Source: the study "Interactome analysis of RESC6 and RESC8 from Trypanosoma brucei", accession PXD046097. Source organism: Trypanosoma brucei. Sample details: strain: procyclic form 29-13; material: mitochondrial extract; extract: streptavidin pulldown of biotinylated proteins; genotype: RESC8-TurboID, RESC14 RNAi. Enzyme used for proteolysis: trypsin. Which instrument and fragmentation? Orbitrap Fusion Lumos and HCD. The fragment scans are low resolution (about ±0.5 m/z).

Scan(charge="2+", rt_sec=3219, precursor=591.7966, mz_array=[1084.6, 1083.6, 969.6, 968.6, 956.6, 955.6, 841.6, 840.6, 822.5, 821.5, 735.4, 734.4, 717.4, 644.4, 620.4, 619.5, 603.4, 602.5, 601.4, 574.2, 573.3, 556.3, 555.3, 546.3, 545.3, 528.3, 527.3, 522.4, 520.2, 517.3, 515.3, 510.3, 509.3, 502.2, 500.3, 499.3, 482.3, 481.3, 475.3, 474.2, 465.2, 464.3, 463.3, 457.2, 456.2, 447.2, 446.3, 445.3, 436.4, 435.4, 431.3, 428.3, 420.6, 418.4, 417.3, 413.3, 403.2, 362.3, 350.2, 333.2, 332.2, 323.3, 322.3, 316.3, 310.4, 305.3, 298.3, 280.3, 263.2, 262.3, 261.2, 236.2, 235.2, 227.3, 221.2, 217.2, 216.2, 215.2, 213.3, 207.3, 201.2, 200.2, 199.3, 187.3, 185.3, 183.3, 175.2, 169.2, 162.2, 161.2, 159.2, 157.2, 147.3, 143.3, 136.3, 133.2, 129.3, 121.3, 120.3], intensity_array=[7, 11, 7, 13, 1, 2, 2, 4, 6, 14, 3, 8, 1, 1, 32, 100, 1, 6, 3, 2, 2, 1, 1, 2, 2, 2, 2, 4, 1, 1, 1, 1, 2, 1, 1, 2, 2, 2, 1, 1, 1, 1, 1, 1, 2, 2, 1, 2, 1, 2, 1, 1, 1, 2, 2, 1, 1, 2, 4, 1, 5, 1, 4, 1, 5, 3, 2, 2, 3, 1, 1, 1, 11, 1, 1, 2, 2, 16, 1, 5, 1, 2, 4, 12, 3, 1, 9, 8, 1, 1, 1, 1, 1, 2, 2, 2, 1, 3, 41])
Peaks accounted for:
175.2: y(1)
322.3: y(2)
435.4: y(3)
522.4: y(4)
619.5: y(5)
310.4: y(5)²⁺
734.4: y(6)
821.5: y(7)
968.6: y(8)
1083.6: y(9)
215.2: b(2)
362.3: b(3)
305.3: y(2)-NH3
601.4: y(5)-H2O
602.5: y(5)-NH3
187.3: a(2)
120.3: F immonium
603.4: y(5)-NH3 iso1
620.4: y(5) iso1
735.4: y(6) iso1
822.5: y(7) iso1
969.6: y(8) iso1
1084.6: y(9) iso1
Proposed peptides:
1. VDFSDPSIFR	0.99
Formula: C54H79N13O17
Monoisotopic mass: 1181.5717 Da
Matched intensity: 68%
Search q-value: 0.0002
Measured neutral mass: 1181.579 Da
Residues whose order the peaks leave open: none